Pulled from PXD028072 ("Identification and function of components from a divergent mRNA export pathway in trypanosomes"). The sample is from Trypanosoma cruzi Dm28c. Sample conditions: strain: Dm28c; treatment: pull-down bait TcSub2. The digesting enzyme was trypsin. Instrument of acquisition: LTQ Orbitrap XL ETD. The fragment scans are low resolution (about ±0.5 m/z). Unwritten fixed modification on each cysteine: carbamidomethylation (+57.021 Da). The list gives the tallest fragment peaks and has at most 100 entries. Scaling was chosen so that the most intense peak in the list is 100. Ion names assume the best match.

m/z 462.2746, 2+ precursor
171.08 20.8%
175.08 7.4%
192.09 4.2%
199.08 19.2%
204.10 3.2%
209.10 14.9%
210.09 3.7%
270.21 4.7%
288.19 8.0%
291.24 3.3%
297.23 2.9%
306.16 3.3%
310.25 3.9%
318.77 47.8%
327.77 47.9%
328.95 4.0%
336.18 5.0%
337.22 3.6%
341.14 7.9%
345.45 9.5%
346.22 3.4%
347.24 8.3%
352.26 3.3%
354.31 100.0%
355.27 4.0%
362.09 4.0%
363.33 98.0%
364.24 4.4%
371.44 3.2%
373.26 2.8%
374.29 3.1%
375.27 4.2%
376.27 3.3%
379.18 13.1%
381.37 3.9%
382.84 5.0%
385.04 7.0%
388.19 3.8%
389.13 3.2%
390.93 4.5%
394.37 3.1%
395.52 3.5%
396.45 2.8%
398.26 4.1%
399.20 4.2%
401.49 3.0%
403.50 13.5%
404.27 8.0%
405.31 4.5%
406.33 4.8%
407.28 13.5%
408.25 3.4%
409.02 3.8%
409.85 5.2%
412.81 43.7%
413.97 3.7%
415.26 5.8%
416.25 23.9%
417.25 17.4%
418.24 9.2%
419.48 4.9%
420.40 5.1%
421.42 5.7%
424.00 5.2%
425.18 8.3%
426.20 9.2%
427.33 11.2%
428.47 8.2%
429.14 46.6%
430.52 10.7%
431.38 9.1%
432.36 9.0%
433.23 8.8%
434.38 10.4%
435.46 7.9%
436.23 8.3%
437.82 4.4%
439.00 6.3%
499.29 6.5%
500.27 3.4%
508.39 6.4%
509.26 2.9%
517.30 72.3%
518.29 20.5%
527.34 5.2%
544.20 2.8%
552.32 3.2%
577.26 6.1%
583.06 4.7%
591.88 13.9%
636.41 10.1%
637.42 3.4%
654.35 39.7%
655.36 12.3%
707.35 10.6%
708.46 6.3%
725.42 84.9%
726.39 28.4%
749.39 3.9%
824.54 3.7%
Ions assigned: 175.08 [y1] | 288.19 [y2] | 416.25 [y3] | 517.30 [y4] | 654.35 [y5] | 327.77 [y5++] | 725.42 [y6] | 363.33 [y6++] | 824.54 [y7] | 412.81 [y7++] | 199.08 [b2] | 407.28 [b4] | 636.41 [b6] | 749.39 [b7] | 398.26 [y3-H2O] | 399.20 [y3-NH3] | 499.29 [y4-H2O] | 707.35 [y6-H2O] | 171.08 [a2] | 318.77 [b6++ or y5-H2O++] | 408.25 [b4 isotope] | 518.29 [y4 isotope] | 655.36 [y5 isotope] | 726.39 [y6 isotope]
Putative IDs:
  VVAHTQLR (0.99)
Modified residues: none
Elemental formula: C40H70N14O11
Share of listed intensity explained: 52%
Backbone bonds with an ion: 7 of 7
Protein match: Ribosomal protein L13 (TCDM_02783, V5B599)
Location: 199-206
Residues the ladder does not order: none